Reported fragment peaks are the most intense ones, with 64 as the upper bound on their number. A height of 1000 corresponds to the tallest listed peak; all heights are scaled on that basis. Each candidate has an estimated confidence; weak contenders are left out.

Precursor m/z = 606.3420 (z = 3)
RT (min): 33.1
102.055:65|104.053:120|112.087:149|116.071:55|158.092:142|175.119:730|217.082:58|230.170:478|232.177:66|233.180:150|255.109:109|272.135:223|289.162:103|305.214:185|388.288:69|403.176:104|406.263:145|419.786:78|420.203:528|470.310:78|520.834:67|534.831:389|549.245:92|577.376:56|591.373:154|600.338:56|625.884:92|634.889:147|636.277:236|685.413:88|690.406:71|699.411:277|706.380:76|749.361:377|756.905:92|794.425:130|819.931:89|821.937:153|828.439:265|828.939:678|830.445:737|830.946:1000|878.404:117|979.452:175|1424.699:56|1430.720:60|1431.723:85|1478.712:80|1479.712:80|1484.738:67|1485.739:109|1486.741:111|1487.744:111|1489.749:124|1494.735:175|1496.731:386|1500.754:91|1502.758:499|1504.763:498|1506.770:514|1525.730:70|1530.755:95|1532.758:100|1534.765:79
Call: [+304.2071]-TK[+304.2071]TEISEMNR (0.99)
Elemental formula: C64[13C]14H135N17[15N]4O25S
Precursor mass error: +1.8 ppm
Matched intensity: 39%
Protein's organism: Homo sapiens
Observed mass: 1816.004 Da
Order not shown by the fragments: none
Marked peaks: {"y1": 175.119, "y3": 420.203, "b4++": 534.831, "y6": 749.361, "b7++": 699.411, "y5": 636.277, "y2-NH3": 272.135, "cleaved tag": 305.214, "y8": 979.452, "b5++": 591.373, "imm. R-NH3": 112.087, "b6++": 634.889, "b1": 406.263, "y1-NH3": 158.092, "imm. M": 104.053, "y7": 878.404, "y3-NH3": 403.176, "y2": 289.162, "b6-H2O++": 625.884, "y4": 549.245, "b2++": 419.786, "b3++": 470.310, "y9++": 706.380, "b7-H2O++": 690.406, "imm. E": 102.055, "p-H2O+++": 600.338}

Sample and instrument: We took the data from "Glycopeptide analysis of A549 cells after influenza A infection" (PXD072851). Conditions of this sample: organism: Homo sapiens; influenza A virus; strain: A549; material: cells; fraction: F13. Enzymatic digestion was performed using trypsin. Fragmentation was carried out by HCD.